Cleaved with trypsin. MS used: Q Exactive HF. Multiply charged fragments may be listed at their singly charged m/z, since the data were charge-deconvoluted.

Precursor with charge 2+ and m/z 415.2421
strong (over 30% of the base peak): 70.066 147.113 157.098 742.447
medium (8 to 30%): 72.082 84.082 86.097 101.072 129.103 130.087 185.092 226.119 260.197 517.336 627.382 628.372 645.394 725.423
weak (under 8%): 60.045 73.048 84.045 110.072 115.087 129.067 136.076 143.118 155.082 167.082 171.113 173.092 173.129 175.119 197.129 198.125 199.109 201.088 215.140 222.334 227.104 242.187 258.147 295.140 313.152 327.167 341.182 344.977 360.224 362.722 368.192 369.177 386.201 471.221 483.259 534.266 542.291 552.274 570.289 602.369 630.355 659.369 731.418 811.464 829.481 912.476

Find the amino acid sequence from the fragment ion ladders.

Precursor neutral mass is 828.470 Da (m/z 415.2421, charge state 2+).

y series, read from the C-terminus, starting from water plus a proton (19.018):
y1 147.113: +128.095 = K
y2 260.197: +113.084 = L/I
y(n) 517.336: +257.139 = maybe E + K, or R + T; order not shown
y(n) 645.394: +128.058 = Q
y(n) 742.447: +97.053 = P
Gap from the last y ion to MH+: 87.03 = S

Beginning at a proton (1.007), read the b ions from the N-terminus:
b2 185.092: +184.085 = maybe P + S; order not shown
b3 313.152: +128.060 = Q
b5 471.221: +158.069 = maybe A + S, or G + T; order not shown
b6 570.289: +99.068 = V
Gap from the last b ion to MH+ - H2O: 241.18 = maybe K + L/I; order not shown

Sequence with mass gaps: SPQ<158.069>VLK. Mass does not tell L from I, so L stands for either.

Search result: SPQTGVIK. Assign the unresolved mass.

- TG: calculated 158.069, observed 158.069
Whole peptide: calculated 828.471 Da, measured 828.470.

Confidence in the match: 0.99
Fragment assignments:
a1	60.045
immonium P	70.066
immonium V	72.082
immonium Q-NH3	84.045
immonium K-NH3	84.082
immonium L/I	86.097
immonium Q	101.072
y1-H2O	129.103
y1-NH3	130.087
y1	147.113
a2	157.098
b2-H2O	167.082
b2	185.092
int(PQ-CO)	198.125
int(PQ)	226.119
y2-H2O	242.187
int(TGV)	258.147
y2	260.197
b3-H2O	295.140
b3	313.152
int(PQT)	327.167
y7-H2O++	362.722
int(QTGV)	386.201
b5	471.221
int(PQTGV)	483.259
y5	517.336
a6	542.291
b6-H2O	552.274
b6	570.289
y6-H2O	627.382
y6-NH3	628.372
y6	645.394
y7-NH3	725.423
y7	742.447
prec	829.481